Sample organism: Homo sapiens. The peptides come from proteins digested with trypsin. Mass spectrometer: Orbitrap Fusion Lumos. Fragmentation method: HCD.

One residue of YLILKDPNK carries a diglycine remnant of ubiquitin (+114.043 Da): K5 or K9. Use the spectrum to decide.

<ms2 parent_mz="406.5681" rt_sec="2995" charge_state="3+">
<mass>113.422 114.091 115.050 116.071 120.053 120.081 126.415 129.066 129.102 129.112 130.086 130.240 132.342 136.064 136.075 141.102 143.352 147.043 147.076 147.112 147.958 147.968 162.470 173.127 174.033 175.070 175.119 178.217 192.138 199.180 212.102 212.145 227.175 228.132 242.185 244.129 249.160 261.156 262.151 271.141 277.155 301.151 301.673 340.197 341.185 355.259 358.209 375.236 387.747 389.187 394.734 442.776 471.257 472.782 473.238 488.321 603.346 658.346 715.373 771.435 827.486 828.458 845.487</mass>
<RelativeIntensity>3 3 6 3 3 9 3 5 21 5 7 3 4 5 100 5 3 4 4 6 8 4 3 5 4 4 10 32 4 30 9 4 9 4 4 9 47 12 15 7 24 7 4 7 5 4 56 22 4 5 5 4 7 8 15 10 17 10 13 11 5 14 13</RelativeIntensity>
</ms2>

Position of the modification: K5. Written out: YLILK(+114.04)DPNK. Agreement with y1 at 147.112, y3 at 358.209 and y4 at 473.238 is found for K5 but not for K9.

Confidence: firm
Marked peaks: {"y1": 147.112, "y2": 261.156, "y3": 358.209, "y4": 473.238, "y5": 715.373, "y6": 828.458, "b2": 277.155, "y1-18": 129.102, "y1-17": 130.086, "y2-17": 244.129, "y3-18": 340.197, "y3-17": 341.185, "a2": 249.160, "internal LI-28": 199.180, "internal PN": 212.102, "internal LI": 227.175, "internal LK(+114.04)D": 471.257, "Y immonium": 136.075}